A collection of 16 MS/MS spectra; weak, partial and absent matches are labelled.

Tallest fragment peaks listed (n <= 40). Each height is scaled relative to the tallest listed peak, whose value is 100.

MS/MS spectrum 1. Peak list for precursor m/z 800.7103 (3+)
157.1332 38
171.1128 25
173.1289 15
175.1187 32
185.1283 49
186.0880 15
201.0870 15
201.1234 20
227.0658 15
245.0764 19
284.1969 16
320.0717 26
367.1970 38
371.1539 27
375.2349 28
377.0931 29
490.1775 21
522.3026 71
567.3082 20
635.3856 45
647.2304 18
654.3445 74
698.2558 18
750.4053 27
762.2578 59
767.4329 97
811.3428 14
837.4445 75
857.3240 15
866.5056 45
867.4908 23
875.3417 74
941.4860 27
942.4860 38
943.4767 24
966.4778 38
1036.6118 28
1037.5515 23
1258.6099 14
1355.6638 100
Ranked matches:
  AVPTGDM[+15.9949]EDLPC[+119.0041]GLVLSSIGYK | 40%
Measured neutral mass: 2399.109 Da
Peak assignments: 171.1128 b2, 367.1970 y3, 371.1539 int(PTGD), 377.0931 int(PC[+119.0041]G), 490.1775 int(LPC[+119.0041]G), 567.3082 y5, 647.2304 int(PTGDM[+15.9949]E), 654.3445 y6, 750.4053 y7-NH3, 767.4329 y7, 866.5056 y8, 1036.6118 y10, 1258.6099 y11, 1355.6638 y12

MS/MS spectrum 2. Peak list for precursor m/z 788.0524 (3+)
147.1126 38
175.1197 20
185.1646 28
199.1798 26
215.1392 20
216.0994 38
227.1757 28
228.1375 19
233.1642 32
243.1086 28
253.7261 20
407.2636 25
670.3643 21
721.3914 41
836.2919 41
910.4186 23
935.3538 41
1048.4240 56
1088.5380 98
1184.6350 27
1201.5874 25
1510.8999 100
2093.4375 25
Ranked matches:
  EC[+119.0041]ENQLVLLLGFNTFDFIK | 35%
Measured neutral mass: 2361.135 Da
Peak assignments: 147.1126 y1, 407.2636 y3, 836.2919 b6, 935.3538 b7, 1048.4240 b8, 1088.5380 y9

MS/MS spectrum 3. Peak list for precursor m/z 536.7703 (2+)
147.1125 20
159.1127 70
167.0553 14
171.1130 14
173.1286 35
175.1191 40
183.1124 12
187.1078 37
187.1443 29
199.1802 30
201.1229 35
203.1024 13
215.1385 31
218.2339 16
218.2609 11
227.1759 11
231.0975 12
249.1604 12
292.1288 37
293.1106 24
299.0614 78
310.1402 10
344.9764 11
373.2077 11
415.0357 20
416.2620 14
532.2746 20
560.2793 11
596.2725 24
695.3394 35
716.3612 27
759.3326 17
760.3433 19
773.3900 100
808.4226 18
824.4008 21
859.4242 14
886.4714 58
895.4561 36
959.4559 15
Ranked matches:
  ISLYNTSM(+15.99)K | 85%
Modified residues: oxidation on M8
Elemental formula: C46H77N11O16S
Protein: ER lumen protein-retaining receptor 2 (KDELR2, P33947)
Measured neutral mass: 1071.526 Da
Peak assignments: 147.1125 y1, 173.1286 a2, 183.1124 b2-H2O, 201.1229 b2, 532.2746 y5-CH4SO, 596.2725 y5, 695.3394 y6-CH4SO, 759.3326 y6, 808.4226 y7-CH4SO, 895.4561 y8-CH4SO, 959.4559 y8

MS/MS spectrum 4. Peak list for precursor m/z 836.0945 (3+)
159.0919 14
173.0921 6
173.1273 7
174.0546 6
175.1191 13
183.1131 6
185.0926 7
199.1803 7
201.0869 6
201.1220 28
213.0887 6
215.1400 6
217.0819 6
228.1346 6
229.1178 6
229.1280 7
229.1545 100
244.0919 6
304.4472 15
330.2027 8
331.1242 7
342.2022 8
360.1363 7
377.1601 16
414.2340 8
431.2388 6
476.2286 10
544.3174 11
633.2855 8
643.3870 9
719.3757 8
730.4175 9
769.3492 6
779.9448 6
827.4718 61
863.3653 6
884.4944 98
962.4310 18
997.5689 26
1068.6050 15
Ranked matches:
  W(+3.99)WVADSNVFTEVAIGPSVLNAAR | 70%
  WW(+3.99)VADSNVFTEVAIGPSVLNAAR | 20%
Protein: Isoleucine--tRNA ligase, mitochondrial (IARS2, Q9NSE4)
Measured neutral mass: 2505.262 Da
Peak assignments (best match): 159.0919 imm. W, 175.1191 y1, 185.0926 int(PS), 201.1220 int(EV-CO), 228.1346 int(LN), 229.1178 int(EV), 229.1280 y2-NH3, 377.1601 b2, 414.2340 y8++, 431.2388 y4, 476.2286 b3, 544.3174 y5, 643.3870 y6, 730.4175 y7, 827.4718 y8, 863.3653 b7, 884.4944 y9, 962.4310 b8, 997.5689 y10, 1068.6050 y11

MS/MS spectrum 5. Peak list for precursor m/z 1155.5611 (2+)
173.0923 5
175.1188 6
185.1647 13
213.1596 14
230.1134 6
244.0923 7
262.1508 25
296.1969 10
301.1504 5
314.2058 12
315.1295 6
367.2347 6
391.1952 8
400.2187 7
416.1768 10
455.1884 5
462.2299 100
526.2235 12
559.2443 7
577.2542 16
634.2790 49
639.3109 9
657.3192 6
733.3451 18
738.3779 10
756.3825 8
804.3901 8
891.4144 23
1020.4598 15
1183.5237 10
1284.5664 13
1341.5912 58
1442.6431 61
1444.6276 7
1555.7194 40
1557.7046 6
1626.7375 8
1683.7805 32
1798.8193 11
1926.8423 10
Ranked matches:
  AARQAFQIGSPW(+15.99)RTM(+15.99)DASER | 35%
Measured neutral mass: 2309.108 Da
Peak assignments: 175.1188 y1, 391.1952 y3, 462.2299 y4, 559.2443 y5-H2O, 577.2542 y5, 756.3825 b7-NH3, 1183.5237 y9

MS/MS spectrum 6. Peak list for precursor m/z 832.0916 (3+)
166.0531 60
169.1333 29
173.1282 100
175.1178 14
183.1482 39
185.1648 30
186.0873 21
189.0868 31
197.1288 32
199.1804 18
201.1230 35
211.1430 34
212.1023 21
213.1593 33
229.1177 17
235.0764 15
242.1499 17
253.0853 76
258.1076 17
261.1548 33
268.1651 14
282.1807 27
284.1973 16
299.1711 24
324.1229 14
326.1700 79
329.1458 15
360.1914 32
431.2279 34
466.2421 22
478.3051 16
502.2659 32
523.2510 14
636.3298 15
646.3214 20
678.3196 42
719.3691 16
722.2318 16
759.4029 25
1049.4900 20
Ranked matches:
  IVAFADAAVEPIDFPIAPVYAASM(+15.99) | 85%
Modified residues: oxidation on M24
Elemental formula: C117H176N24O34S
Protein: Acetyl-CoA acetyltransferase, mitochondrial (ACAT1, P24752)
Measured neutral mass: 2493.253 Da
Peak assignments: 166.0531 y1, 185.1648 a2, 189.0868 y2-CH4SO, 213.1593 b2, 235.0764 y2-H2O, 242.1499 int(AAV), 253.0853 y2, 258.1076 int(ADA), 268.1651 int(APV), 282.1807 int(PIA), 284.1973 b3, 324.1229 y3, 326.1700 int(VEP), 329.1458 int(ADAA), 360.1914 int(PVY), 431.2279 int(APVY), 478.3051 int(PIAPV), 502.2659 int(PVYAA), 759.4029 b8

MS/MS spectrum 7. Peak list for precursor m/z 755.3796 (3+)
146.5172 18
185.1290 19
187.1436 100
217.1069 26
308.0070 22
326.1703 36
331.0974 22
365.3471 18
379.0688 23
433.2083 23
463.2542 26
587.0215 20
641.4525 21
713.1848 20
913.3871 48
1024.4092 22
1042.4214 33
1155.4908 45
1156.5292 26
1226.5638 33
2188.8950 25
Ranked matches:
  TLSNPLDLALALETTNSLC[+119.0041]R | 35%
Measured neutral mass: 2263.117 Da
Peak assignments: 185.1290 int(LA), 187.1436 a2, 326.1703 int(PLD), 913.3871 y7, 1024.4092 y8-H2O, 1042.4214 y8, 1155.4908 y9, 1226.5638 y10

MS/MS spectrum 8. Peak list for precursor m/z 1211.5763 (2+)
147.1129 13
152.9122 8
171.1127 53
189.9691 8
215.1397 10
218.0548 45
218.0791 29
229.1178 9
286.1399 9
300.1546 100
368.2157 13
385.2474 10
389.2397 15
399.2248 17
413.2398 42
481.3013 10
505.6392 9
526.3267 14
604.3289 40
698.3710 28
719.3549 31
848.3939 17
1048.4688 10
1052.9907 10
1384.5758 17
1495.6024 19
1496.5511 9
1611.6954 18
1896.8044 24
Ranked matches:
  AVELLGDIVQNC[+119.0041]SLEDSQIEK | 35%
Measured neutral mass: 2421.138 Da
Peak assignments: 147.1129 y1, 171.1127 b2, 229.1178 int(VE), 286.1399 int(LGD), 300.1546 b3, 389.2397 y3, 399.2248 int(LLGD), 413.2398 b4, 526.3267 b5, 604.3289 y5, 698.3710 b7, 719.3549 y6, 848.3939 y7, 1052.9907 y18-H2O++, 1384.5758 y11, 1495.6024 y12-NH3, 1611.6954 y13

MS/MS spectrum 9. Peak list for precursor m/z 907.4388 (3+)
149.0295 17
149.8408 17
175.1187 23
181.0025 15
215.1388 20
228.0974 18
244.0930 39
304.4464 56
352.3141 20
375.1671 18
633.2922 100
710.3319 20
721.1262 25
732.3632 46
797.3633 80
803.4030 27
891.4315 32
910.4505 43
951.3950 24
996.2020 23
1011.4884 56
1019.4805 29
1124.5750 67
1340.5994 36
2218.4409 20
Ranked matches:
  GSGM[+15.9949]IAGESSLAYNEIITISLVTC[+119.0041]R | 35%
Measured neutral mass: 2719.295 Da
Peak assignments: 175.1187 y1, 710.3319 y5, 732.3632 y12-NH3++, 797.3633 y6, 910.4505 y7, 1011.4884 y8, 1124.5750 y9

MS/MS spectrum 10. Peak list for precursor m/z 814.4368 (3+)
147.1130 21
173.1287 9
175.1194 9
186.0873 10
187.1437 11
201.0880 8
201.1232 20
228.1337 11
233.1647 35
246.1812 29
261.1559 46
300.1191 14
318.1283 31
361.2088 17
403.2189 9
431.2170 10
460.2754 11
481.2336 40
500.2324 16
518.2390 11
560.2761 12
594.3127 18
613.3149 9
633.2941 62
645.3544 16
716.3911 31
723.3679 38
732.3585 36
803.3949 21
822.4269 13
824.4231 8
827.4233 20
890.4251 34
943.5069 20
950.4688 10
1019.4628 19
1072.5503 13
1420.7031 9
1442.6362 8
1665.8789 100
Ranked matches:
  TTDLSIQPPSADLKVQTGQVDVK via the M+1 peak | 90%
Modified residues: none
Elemental formula: C105H178N28O38
Protein: Protein AHNAK2 (AHNAK2, Q8IVF2)
Measured neutral mass: 2440.289 Da (M+1 peak)
Peak assignments: 147.1130 y1, 246.1812 y2, 300.1191 b3-H2O, 318.1283 b3, 361.2088 y3, 403.2189 a4, 431.2170 b4, 460.2754 y4, 500.2324 b5-H2O, 518.2390 b5, 613.3149 b6-H2O, 645.3544 y6

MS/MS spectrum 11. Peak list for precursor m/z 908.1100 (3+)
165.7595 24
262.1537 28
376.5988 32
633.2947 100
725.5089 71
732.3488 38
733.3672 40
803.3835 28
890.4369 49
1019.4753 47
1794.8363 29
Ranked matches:
  VASISLPTSC[+71.0371]ASAGTQC[+71.0371]LISGWGNT[+27.9949]K | 20%
  VASISLPTSC[+71.0371]ASAGTQC[+71.0371]LISGWGNTK[+27.9949] | 15%
Measured neutral mass: 2721.308 Da
Peak assignments (best match): 633.2947 y5, 732.3488 y13++, 890.4369 y8

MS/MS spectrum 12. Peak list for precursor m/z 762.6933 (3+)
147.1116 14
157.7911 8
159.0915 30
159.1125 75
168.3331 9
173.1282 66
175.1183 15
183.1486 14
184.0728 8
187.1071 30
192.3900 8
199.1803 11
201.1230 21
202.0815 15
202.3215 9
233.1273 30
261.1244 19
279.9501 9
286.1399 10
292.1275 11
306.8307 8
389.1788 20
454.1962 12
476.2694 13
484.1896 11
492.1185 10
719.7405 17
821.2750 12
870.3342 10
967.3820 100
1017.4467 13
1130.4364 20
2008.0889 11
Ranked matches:
  SVNSLDGLASVLYPGC[+119.0041]DTLDK | 40%
Measured neutral mass: 2285.058 Da
Peak assignments: 147.1116 y1, 159.1125 a2, 173.1282 int(SL-CO), 184.0728 int(NS-H2O), 187.1071 b2, 201.1230 int(SL), 202.0815 int(NS), 233.1273 int(YP-CO), 261.1244 int(YP), 286.1399 int(LDG), 476.2694 y4, 484.1896 y8++, 492.1185 int(PGC[+119.0041]D), 870.3342 y7, 967.3820 y8, 1130.4364 y9

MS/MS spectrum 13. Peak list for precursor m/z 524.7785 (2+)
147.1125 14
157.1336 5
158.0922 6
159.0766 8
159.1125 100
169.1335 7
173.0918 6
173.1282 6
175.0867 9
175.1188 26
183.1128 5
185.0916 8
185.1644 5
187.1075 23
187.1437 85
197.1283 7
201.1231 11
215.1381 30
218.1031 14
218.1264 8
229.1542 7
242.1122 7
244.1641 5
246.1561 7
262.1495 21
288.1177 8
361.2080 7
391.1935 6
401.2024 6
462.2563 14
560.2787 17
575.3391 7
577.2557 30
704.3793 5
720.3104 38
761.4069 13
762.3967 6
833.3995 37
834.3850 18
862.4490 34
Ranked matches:
  SVTGELTVDK | 99%
Modified residues: none
Elemental formula: C44H77N11O18
Protein: Sec1 family domain-containing protein 2 (SCFD2, Q8WU76)
Measured neutral mass: 1047.542 Da
Peak assignments: 147.1125 y1, 159.1125 a2, 187.1075 b2, 288.1177 int(TGE), 361.2080 y3, 401.2024 int(TGEL), 462.2563 y4, 575.3391 y5, 704.3793 y6, 761.4069 y7, 862.4490 y8

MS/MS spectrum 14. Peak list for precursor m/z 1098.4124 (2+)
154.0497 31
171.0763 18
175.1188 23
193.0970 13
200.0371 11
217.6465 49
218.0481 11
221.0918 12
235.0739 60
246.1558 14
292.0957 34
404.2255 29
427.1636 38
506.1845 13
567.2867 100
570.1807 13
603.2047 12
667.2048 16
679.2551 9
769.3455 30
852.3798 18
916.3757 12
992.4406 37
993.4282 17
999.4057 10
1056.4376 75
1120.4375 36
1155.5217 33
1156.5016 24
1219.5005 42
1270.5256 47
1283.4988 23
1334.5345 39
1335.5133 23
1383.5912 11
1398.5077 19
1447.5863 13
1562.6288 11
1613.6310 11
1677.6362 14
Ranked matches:
  SM(+15.99)GYDDLDYGMM(+31.99)SDYGTAR | 55%
  SM(+15.99)GYDDLDYGM(+31.99)MSDYGTAR | 35%
Protein: Catenin delta-1 (CTNND1, O60716)
Measured neutral mass: 2194.810 Da
Peak assignments (best match): 171.0763 b2-CH4SO, 175.1188 y1, 235.0739 b2, 246.1558 y2, 292.0957 b3, 404.2255 y4, 506.1845 b5-CH4SO, 567.2867 y5, 570.1807 b5, 667.2048 b6-H2O, 769.3455 y7, 1120.4375 y10, 1283.4988 y11

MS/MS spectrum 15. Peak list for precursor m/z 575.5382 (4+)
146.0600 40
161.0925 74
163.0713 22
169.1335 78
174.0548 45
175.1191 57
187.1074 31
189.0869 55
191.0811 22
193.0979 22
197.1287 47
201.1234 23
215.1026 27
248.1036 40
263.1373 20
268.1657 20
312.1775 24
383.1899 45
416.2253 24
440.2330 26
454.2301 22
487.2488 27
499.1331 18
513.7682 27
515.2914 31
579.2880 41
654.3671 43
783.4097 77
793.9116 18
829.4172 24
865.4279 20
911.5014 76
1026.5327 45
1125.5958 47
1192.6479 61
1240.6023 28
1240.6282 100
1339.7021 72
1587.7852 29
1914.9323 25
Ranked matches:
  TSPVADAAGW(+3.99)VDVDKETLQHR | 85%
Modified residues: oxidation to kynurenine on W10
Elemental formula: C98H155N29O35
Protein: Sulfide:quinone oxidoreductase, mitochondrial (SQOR, Q9Y6N5)
Measured neutral mass: 2298.124 Da
Peak assignments: 161.0925 a2, 169.1335 int(PV-CO), 175.1191 y1, 187.1074 int(VD-CO), 189.0869 b2, 197.1287 int(PV), 215.1026 int(VD), 248.1036 int(GW(+3.99)), 268.1657 int(PVA), 312.1775 y2, 383.1899 int(PVAD), 440.2330 y3, 454.2301 int(PVADA), 513.7682 y8++, 654.3671 y5, 783.4097 y6, 829.4172 y14++, 911.5014 y7, 1026.5327 y8, 1125.5958 y9, 1240.6282 y10, 1339.7021 y11, 1914.9323 y17

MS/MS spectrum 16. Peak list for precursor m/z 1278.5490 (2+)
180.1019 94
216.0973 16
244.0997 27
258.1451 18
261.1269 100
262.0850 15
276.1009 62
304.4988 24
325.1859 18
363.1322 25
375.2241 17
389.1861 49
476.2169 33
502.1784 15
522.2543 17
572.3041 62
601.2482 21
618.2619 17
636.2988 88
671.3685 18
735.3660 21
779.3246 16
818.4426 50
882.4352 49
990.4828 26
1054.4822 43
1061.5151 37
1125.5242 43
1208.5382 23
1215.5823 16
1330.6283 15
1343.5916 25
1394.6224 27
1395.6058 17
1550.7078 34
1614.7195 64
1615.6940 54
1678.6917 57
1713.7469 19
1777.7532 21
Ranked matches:
  IMQSSSEVGYDAM(+31.99)AGDFVNM(+15.99)VEK | 25%
  IM(+15.99)QSSSEVGYDAM(+31.99)AGDFVNMVEK | 10%
Measured neutral mass: 2555.083 Da
Peak assignments (best match): 258.1451 y2-H2O, 363.1322 int(AM(+31.99)AG), 375.2241 y3, 522.2543 y4, 572.3041 y5-CH4SO, 636.2988 y5, 671.3685 y6-CH4SO, 735.3660 y6, 882.4352 y7, 990.4828 y9-CH4SO, 1054.4822 y9, 1061.5151 y10-CH4SO, 1125.5242 y10

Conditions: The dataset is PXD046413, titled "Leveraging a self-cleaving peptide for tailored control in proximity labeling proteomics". Species: Homo sapiens. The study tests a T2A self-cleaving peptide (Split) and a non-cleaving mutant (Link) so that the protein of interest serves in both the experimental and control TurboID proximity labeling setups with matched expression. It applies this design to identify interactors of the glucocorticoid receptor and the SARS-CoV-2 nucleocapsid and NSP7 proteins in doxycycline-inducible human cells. Digestion protease: trypsin. The data come from Q Exactive HF. Peaks come from MaxQuant's processed lists, in which most multiply charged fragments are given as 1+.